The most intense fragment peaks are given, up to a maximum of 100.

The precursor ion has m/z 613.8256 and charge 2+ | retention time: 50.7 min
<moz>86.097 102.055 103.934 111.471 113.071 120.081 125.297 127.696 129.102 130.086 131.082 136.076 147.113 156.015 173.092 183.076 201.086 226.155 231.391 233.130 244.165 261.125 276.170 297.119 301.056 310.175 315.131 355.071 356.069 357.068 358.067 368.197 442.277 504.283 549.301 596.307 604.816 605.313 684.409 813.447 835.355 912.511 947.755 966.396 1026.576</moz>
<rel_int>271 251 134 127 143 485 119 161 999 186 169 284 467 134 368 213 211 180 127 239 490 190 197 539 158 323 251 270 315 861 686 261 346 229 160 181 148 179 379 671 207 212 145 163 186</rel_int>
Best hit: EANVEFKVYK, probability 99%
PTMs: none
Calculated mass: 1225.6343 Da
Precursor mass error: +1.9 ppm
Share of listed intensity explained: 53%
Cleavages seen: 7 of 9
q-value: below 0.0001
From protein: Large ribosomal subunit protein uL10 (rplJ, A0ABM5M3K1)
Location: 47-56
Species: Bacillus atrophaeus
Order taken from the database: F6-V8
Labelled peaks: 102.055: a1, 120.081: immonium F, 129.102: y1-H2O, 130.086: y1-NH3, 136.076: immonium Y, 147.113: y1, 173.092: a2, 183.076: b2-H2O, 201.086: b2, 276.170: internal FK, 297.119: b3-H2O, 310.175: y2, 315.131: b3, 504.283: internal VEFK, 549.301: y9^2, 604.816: p-H2O^2, 605.313: p-NH3^2, 684.409: y5, 813.447: y6, 912.511: y7, 1026.576: y8

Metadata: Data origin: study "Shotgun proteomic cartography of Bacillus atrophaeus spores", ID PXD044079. Source species: Bacillus atrophaeus ATCC 9372. Sample details: strain: ATCC 9372; material: spores; extract: SDS-PAGE single band, trypsin digest. Enzymatic digestion was performed using trypsin. Instrument | Q Exactive HF.